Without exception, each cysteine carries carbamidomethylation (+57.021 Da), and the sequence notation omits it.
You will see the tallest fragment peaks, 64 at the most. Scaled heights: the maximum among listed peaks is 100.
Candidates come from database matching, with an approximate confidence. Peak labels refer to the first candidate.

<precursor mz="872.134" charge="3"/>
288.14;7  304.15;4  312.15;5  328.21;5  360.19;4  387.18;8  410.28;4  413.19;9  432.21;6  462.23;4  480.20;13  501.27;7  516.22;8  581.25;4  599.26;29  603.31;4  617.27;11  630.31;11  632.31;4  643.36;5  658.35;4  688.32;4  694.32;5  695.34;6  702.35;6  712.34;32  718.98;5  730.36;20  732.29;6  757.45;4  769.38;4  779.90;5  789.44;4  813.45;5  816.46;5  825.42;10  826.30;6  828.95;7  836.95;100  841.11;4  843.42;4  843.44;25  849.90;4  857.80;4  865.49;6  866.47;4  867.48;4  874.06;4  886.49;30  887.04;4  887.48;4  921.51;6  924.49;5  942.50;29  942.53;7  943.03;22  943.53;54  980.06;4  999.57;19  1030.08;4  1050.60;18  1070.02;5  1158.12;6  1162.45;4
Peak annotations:
  387.18 b4+
  516.22 b5+
  599.26 b6-H2O+
  617.27 b6+
  630.31 y6+
  702.35 a7+
  712.34 b7-H2O+
  730.36 b7+
  779.90 y14-NH3++
  825.42 b8-H2O+
  836.95 y15++
  843.44 b8+
  866.47 precursor-NH3+++
  886.49 y16++
  924.49 b9-H2O+
  942.50 b9+
  943.03 y17++
  999.57 y18++
  1158.12 y21++
First choice: ADLSETIIVPPK(carb)VSILQHPASNNK
Confidence: very low, 25%
Measured neutral mass: 2613.380 Da

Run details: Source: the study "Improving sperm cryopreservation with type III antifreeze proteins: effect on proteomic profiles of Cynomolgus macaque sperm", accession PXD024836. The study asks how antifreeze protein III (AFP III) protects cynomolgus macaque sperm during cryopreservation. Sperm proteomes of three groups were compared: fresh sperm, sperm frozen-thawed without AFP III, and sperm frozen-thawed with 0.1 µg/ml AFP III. Washed sperm were sonicated in lysis buffer, and protein was quantified by BCA and digested with trypsin. Peptides were separated on a 25 cm C18 column with a nanoElute UHPLC and analysed label-free on a timsTOF Pro in PASEF mode. Experimental condition: organism: Macaca fascicularis; material: sperm. The proteins underwent trypsin digestion. The experiment used timsTOF Pro as its mass spectrometer.